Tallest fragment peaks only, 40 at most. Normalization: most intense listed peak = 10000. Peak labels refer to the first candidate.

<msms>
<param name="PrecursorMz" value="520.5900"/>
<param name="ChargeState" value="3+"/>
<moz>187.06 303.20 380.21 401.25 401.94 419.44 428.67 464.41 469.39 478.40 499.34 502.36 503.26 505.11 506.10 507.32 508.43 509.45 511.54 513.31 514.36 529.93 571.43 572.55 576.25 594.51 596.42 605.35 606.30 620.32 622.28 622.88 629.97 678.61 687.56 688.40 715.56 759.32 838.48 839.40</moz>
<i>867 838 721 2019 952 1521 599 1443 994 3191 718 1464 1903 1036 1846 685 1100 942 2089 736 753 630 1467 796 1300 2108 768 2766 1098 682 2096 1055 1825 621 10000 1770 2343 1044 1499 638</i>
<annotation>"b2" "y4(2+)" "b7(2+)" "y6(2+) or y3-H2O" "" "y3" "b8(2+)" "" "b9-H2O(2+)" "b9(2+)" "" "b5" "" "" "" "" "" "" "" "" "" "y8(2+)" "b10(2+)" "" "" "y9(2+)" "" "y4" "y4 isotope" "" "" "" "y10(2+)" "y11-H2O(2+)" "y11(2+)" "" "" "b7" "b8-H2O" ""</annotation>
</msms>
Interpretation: GEDAERTPVWLMR [99%]
Monoisotopic mass: 1558.7562 Da | Error: -5.1 ppm | Intensity explained: 58% | Cleavages seen: 8 of 12 | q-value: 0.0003 | Organism: Chlamydomonas reinhardtii

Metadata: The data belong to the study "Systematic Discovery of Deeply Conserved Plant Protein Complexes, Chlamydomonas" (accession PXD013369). Sampled organism(s): Chlamydomonas reinhardtii. The sample: run type: fraction series; strain: UTEX 2337 (cell wall-less); material: whole cells; extract: nuclear extract (CelLytic PN kit); method: size exclusion fractionation (BioSep-SEC-s4000), Orbitrap Fusion; fraction: 34. Protein digestion was performed with trypsin. Fragment m/z values are accurate only to about 0.5.